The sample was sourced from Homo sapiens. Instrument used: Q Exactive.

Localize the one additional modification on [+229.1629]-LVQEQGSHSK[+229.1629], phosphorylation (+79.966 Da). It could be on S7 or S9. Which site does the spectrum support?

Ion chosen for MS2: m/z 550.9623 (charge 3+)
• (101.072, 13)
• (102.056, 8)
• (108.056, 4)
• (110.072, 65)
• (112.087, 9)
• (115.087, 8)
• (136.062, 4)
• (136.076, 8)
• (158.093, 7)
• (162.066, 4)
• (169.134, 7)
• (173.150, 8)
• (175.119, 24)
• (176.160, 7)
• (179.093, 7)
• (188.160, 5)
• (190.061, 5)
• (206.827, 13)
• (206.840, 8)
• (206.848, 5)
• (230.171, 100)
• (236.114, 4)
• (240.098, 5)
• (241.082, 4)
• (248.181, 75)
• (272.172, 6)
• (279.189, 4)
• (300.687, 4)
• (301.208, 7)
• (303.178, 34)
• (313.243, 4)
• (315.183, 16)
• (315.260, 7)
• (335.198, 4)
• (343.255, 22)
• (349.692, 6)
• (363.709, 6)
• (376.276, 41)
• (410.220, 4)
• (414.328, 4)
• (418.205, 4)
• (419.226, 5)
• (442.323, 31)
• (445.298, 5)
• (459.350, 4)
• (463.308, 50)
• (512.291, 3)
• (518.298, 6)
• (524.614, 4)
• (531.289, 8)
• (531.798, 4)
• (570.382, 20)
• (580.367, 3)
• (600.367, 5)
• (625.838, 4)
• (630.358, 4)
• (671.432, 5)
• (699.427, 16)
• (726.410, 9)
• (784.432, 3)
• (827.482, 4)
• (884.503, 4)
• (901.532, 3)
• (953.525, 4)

Take y3 2+ at 300.687, y2 at 463.308 and y3 at 600.367: this evidence fits S7 and not S9. The modification is located at S7, i.e. [+229.1629]-LVQEQGS[+79.9663]HSK[+229.1629].

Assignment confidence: 0.90
Ion assignments:
101.072	imm. Q
102.056	imm. E
110.072	imm. H
230.171	whole tag
300.687	y3 2+
315.260	a1
335.198	y4-H3PO4 2+
343.255	b1
363.709	y5-H3PO4 2+
376.276	y1
414.328	a2
442.323	b2
445.298	y2-H2O
463.308	y2
518.298	p-H3PO4 3+
570.382	b3
600.367	y3
671.432	a4
699.427	b4
726.410	y5-H3PO4
827.482	b5
884.503	b6
953.525	b7-H3PO4